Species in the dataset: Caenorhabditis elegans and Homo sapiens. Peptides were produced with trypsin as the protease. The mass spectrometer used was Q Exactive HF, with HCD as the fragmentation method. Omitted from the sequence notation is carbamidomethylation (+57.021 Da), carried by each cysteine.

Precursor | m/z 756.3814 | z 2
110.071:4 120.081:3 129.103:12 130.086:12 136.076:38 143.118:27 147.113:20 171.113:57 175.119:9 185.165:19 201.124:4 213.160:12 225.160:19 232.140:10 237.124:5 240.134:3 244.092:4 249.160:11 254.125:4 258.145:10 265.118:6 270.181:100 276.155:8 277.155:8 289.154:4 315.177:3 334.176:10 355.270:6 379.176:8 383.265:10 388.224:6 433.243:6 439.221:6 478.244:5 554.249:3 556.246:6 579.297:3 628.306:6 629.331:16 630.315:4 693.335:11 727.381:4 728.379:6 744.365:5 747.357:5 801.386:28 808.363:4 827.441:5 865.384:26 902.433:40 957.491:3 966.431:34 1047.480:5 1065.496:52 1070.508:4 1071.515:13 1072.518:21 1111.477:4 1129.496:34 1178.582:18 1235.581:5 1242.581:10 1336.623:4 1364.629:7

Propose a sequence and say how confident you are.
- GIVIYTGDNTVM(ox)GR (prob. 0.99)

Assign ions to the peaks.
[(175.119, "y1"), (232.140, "y2"), (379.176, "y3"), (478.244, "y4"), (579.297, "y5"), (693.335, "y6"), (808.363, "y7"), (865.384, "y8"), (966.431, "y9"), (1129.496, "y10"), (1242.581, "y11"), (171.113, "b2"), (270.181, "b3"), (383.265, "b4"), (315.177, "y3-CH4SO"), (744.365, "y7-CH4SO"), (801.386, "y8-CH4SO"), (902.433, "y9-CH4SO"), (1065.496, "y10-CH4SO"), (1111.477, "y10-H2O"), (556.246, "y10-H2O++"), (1178.582, "y11-CH4SO"), (143.118, "a2"), (355.270, "a4"), (185.165, "internal-IV-CO"), (201.124, "internal-TV"), (213.160, "internal-IV"), (237.124, "internal-YT-CO"), (249.160, "internal-IY-CO"), (265.118, "internal-YT"), (277.155, "internal-IY"), (136.076, "imm. Y")]
Likely co-fragmented peptide: NRIEDVVEDYEK (2+, m/z 754.87): y1 147.113, y2 276.155, y3 439.221, y4 554.249, b5 628.306, b9 1070.508